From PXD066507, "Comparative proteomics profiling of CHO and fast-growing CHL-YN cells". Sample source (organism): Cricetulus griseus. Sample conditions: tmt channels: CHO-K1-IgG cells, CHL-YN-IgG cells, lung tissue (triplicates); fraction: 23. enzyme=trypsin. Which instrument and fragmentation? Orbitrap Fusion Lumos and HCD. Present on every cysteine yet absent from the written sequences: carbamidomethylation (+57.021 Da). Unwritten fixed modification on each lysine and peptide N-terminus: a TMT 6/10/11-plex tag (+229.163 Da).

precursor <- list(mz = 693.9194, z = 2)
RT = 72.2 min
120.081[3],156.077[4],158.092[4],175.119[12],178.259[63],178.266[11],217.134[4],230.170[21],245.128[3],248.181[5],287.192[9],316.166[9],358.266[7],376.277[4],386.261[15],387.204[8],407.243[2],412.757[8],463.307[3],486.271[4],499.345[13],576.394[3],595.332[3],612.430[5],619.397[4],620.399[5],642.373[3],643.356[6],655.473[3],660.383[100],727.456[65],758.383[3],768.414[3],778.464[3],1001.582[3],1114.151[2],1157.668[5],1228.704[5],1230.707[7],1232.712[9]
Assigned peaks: {"F immonium": 120.081, "y1-NH3": 158.092, "y1": 175.119, "int(PF-CO)": 217.134, "cleaved tag": 230.170, "int(PF)": 245.128, "b1": 287.192, "int(PFA)": 316.166, "a2": 358.266, "b2": 386.261, "int(PFAA)": 387.204, "int(PFAAV)": 486.271, "b3": 499.345, "b4": 612.430, "y6-NH3": 643.356, "y6": 660.383, "b5": 727.456, "y7-NH3": 758.383, "y9": 1001.582}
Suggested sequence: GVLLDPFAAVR
Confidence in the match: very strong
Molecular formula: C62[13C]4H108N15[15N]O16
Monoisotopic mass: 1385.8234 Da
Error: +0.6 ppm
Share of listed intensity explained: 66%
Bond coverage: 6 of 10
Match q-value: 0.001
Measured neutral mass: 1385.824 Da
Order taken from the database: P6-V10